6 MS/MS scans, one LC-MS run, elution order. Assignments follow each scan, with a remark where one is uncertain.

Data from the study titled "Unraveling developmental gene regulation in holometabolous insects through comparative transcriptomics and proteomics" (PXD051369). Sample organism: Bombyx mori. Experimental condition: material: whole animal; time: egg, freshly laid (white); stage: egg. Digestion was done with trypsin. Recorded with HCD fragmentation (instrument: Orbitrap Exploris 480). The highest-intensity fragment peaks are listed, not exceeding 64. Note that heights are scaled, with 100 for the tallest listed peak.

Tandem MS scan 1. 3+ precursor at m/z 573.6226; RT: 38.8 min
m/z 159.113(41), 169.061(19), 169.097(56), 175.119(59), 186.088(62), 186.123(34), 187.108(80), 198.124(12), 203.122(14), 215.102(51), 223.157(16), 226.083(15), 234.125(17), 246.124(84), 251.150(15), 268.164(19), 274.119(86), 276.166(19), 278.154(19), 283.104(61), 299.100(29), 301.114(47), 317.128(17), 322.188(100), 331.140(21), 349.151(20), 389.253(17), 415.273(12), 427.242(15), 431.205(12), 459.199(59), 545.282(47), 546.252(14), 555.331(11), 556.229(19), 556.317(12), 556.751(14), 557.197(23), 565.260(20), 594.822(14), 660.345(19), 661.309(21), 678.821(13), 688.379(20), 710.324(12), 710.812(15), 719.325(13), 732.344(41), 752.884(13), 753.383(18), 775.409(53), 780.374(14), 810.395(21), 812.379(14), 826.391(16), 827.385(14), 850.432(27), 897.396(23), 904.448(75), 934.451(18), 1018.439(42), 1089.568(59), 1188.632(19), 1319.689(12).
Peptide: VDGQMVK(cam)ESNGQITR - 75%
What each peak is:
mz,ion
175.119,y1
186.123,y3-H2O++
187.108,a2
215.102,b2
276.166,y2
301.114,DGQ internal
317.128,GQM internal
389.253,y3
545.282,y9++
556.317,y5-H2O
594.822,y10++
660.345,y11++
688.379,y6
752.884,y13++
753.383,y13++ 13C
775.409,y7
810.395,y14++
904.448,y8
1089.568,y9
1188.632,y10
1319.689,y11

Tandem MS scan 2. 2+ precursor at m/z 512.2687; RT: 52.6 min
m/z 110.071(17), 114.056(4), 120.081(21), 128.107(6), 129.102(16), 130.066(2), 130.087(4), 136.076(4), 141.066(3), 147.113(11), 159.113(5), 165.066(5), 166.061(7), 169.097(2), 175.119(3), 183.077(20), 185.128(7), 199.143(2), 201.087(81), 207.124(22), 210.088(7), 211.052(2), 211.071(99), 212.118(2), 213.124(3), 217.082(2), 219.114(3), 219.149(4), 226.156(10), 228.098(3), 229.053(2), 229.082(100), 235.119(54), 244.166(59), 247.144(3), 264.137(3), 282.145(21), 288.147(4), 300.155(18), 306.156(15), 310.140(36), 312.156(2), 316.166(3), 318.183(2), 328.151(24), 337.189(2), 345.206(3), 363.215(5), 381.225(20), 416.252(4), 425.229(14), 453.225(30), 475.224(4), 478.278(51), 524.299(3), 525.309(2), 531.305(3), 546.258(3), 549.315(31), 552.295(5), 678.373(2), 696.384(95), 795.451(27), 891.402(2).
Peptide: (+26)-DSVFAPHPK - 85%
Monoisotopic mass: 1022.5185 Da
Cleavages seen: 7 of 8
What each peak is:
mz,ion
110.071,imm H
114.056,a1
120.081,imm F
129.102,y1-H2O
130.087,y1-NH3
147.113,y1
169.097,AP internal
201.087,a2
207.124,PH-CO internal
211.071,b2-H2O
219.114,FA internal
219.149,VF-CO internal
226.156,y2-H2O
229.082,b2
235.119,PH internal
244.166,y2
247.144,VF internal
300.155,a3
306.156,APH internal
310.140,b3-H2O
316.166,FAP internal
318.183,VFA internal
328.151,b3
363.215,y3-H2O
381.225,y3
453.225,FAPH internal
475.224,b4
478.278,y4
546.258,b5
549.315,y5
696.384,y6
795.451,y7

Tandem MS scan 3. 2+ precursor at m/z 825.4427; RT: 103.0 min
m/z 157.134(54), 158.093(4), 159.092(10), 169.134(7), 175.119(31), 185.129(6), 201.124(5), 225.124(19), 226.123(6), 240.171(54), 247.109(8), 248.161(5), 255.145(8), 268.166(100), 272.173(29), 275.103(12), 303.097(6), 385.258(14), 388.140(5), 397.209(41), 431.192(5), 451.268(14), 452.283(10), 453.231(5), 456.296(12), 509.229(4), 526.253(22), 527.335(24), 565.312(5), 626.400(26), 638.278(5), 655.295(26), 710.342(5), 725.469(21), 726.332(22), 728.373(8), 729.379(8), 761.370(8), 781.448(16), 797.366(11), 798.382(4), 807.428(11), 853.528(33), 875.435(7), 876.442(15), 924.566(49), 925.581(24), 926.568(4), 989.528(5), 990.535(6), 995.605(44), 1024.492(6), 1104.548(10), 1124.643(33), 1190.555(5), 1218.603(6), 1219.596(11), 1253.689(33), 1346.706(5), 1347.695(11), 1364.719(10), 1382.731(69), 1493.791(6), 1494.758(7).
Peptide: (+26)-IQEEEAAQVVAALPR - 85%
Monoisotopic mass: 1648.8784 Da
Cleavages seen: 13 of 14
What each peak is:
mz,ion
157.134,AL-CO internal
158.093,y1-NH3
175.119,y1
185.129,AL internal
240.171,a2
255.145,y2-NH3
268.166,b2
272.173,y2
385.258,y3
397.209,b3
456.296,y4
509.229,b4-NH3
526.253,b4
527.335,y5
626.400,y6
655.295,b5
725.469,y7
726.332,b6
797.366,b7
853.528,y8
924.566,y9
995.605,y10
1024.492,b9
1124.643,y11
1253.689,y12
1364.719,y13-H2O
1382.731,y13

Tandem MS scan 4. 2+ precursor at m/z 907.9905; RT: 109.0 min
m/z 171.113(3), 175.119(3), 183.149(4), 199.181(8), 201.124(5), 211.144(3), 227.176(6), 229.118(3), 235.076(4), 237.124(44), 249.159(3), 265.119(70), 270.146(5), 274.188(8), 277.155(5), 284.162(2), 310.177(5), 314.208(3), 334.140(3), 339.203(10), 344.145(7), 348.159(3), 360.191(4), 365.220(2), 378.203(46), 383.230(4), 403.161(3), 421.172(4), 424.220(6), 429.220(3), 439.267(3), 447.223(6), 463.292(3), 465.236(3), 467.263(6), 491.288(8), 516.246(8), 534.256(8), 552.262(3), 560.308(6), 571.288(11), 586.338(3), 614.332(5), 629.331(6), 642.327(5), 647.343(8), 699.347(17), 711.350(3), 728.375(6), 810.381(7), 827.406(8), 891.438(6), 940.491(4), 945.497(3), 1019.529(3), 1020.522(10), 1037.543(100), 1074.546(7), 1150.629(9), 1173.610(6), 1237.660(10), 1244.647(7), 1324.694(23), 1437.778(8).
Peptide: VEDLLAVEEQISVDVR via the M+1 peak - 60%
What each peak is:
mz,ion
175.119,y1
201.124,a2
229.118,b2
274.188,y2
344.145,b3
945.497,y8
1074.546,y9
1173.610,y10
1244.647,y11

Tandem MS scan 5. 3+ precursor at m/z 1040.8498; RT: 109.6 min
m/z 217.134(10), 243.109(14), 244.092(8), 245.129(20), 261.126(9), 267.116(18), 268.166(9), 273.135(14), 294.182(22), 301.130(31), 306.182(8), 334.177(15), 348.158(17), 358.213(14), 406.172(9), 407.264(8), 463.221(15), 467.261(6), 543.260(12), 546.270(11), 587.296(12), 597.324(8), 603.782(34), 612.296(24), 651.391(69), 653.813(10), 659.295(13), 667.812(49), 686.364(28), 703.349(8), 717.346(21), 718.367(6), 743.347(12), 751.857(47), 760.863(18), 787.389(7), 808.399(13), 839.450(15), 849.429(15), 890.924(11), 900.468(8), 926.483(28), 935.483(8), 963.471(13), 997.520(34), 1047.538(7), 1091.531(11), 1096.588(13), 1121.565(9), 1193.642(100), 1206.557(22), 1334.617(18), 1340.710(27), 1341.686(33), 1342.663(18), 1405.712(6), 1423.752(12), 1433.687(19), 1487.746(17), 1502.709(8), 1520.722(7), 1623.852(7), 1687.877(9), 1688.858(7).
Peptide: HYTK(cam)VYNQDQVSIM(ox)FPVASGMPFIFK - 70%
What each peak is:
mz,ion
217.134,FP-CO internal
243.109,NQ internal
244.092,QD internal
245.129,FP internal
261.126,IM(ox) internal
268.166,PVA internal
273.135,a2
294.182,y2
301.130,b2
348.158,SIM(ox) internal
358.213,PFI internal
406.172,YNQ internal
407.264,y3
543.260,PVASGM internal
546.270,b8++
587.296,b4
597.324,y11++
603.782,b9++
651.391,y5
659.295,b10-NH3++
667.812,b10++
686.364,b5
717.346,b11++
751.857,b12-H2O++
760.863,b12++
808.399,b13-H2O++
839.450,y7
849.429,b6
890.924,b14++
926.483,y8
935.483,a7
963.471,b7
997.520,y9
1091.531,b8
1096.588,y10
1193.642,y11
1206.557,b9
1334.617,b10
1340.710,y12
1423.752,y13-CH4SO
1433.687,b11
1487.746,y13
1502.709,b12-H2O
1520.722,b12
1687.877,y15

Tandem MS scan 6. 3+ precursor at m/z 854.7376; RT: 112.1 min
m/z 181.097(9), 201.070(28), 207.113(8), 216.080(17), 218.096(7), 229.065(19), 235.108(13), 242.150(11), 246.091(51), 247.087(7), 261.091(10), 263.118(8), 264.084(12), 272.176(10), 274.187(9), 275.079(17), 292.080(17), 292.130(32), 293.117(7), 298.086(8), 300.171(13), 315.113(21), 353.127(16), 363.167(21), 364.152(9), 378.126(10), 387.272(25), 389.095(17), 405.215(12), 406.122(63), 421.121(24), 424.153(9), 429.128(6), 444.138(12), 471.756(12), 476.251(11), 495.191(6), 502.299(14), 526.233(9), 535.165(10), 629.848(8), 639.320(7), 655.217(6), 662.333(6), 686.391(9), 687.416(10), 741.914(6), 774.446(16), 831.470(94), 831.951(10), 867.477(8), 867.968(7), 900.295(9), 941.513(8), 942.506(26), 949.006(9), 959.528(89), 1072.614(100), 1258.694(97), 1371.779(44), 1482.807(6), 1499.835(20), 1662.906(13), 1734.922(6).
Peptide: MNC(cam)MEYAYQLWLQGSK(cam)DIVR - 90%
Monoisotopic mass: 2561.1865 Da
Cleavages seen: 16 of 19
What each peak is:
mz,ion
207.113,YA-CO internal
218.096,a2
229.065,b2-NH3
235.108,YA internal
242.150,QL internal
246.091,b2
247.087,NC(cam)-CO internal
261.091,ME internal
264.084,C(cam)M-CO internal
272.176,LW-CO internal
274.187,y2
275.079,NC(cam) internal
292.080,C(cam)M internal
292.130,YQ internal
300.171,LW internal
363.167,AYQ internal
364.152,EYA internal
378.126,a3
387.272,y3
389.095,b3-NH3
405.215,YQL internal
406.122,b3
421.121,C(cam)ME internal
424.153,MEY internal
471.756,y8-NH3++
476.251,AYQL internal
495.191,MEYA internal
502.299,y4
526.233,YAYQ internal
535.165,NC(cam)ME internal
629.848,y10++
686.391,y11++
687.416,y5
741.914,y12-NH3++
774.446,y6
831.470,y7
831.951,y13++
867.477,y14++
941.513,y8-H2O
942.506,y8-NH3
949.006,y15++
959.528,y8
1072.614,y9
1258.694,y10
1371.779,y11
1482.807,y12-NH3
1499.835,y12
1662.906,y13